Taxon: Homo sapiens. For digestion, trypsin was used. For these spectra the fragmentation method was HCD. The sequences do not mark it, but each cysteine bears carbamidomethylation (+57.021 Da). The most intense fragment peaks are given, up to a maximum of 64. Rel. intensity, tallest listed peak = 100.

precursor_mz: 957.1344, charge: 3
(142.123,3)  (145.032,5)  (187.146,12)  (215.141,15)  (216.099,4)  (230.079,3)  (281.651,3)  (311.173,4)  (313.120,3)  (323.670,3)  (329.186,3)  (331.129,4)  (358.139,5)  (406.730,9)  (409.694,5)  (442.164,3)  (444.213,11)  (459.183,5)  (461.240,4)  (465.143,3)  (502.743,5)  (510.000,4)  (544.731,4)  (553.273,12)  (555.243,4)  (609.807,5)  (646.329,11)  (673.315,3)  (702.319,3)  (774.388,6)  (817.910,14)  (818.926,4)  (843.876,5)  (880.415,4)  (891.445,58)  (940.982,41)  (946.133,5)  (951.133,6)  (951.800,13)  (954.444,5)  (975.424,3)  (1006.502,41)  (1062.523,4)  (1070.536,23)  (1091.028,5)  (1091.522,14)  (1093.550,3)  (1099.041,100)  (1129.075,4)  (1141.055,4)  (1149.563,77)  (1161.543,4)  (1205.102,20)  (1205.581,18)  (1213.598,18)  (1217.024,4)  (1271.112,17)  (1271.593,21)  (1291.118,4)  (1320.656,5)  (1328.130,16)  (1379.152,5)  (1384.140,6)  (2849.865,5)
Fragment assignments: y5 at 646.329 | y5++ at 323.670 | y7++ at 409.694 | y9++ at 502.743 | y10++ at 553.273 | y11++ at 609.807 | y14++ at 774.388 | y15++ at 817.910 | y16++ at 891.445 | y17++ at 940.982 | y18++ at 1006.502 | y19++ at 1070.536 | y20++ at 1099.041 | y21++ at 1149.563 | y22++ at 1213.598 | y23++ at 1271.112 | y24++ at 1328.130 | b2 at 215.141 | b3 at 329.186 | b4 at 444.213 | b6 at 673.315 | y21-NH3++ at 1141.055 | b3-H2O at 311.173 | b5-NH3 at 555.243 | a2 at 187.146 | p-H2O+++ at 951.133 | int(TN) at 216.099 | int(NN[Deamidated]) at 230.079 | int(TNN[Deamidated]-H2O) at 313.120 | int(TNN[Deamidated]) at 331.129 | int(NN[Deamidated]Q) at 358.139
Likeliest peptide: ITNN[Deamidated]QTGQMVFSETVITSVGDEEGRR
Chance of being right: 99%
Mods: deamidation on N4 | Formula: C118H193N35O46S | Mass error: +8.8 ppm | Organism: Homo sapiens